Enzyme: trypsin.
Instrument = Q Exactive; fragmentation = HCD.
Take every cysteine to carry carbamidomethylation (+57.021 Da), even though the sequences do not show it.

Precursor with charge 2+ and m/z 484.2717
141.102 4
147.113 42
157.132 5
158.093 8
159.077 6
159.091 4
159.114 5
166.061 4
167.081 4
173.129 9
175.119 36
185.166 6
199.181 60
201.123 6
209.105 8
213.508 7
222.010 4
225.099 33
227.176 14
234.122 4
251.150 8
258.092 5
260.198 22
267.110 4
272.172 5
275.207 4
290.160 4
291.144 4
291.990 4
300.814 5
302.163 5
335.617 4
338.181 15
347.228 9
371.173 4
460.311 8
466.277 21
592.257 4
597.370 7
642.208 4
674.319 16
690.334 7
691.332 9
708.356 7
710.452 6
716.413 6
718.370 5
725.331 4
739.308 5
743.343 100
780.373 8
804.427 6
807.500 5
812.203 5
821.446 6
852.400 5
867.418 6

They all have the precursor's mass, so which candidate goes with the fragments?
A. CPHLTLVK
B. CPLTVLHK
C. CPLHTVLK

Candidate C, CPLHTVLK. How many b and y ions match? 6 for A, 7 for B and 10 for C.

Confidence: very high, 99%
Labelled peaks: 147.113 = y1 | 258.092 = b2 | 260.198 = y2 | 371.173 = b3 | 460.311 = y4 | 597.370 = y5 | 690.334 = b6-H2O | 708.356 = b6 | 710.452 = y6 | 807.500 = y7 | 821.446 = b7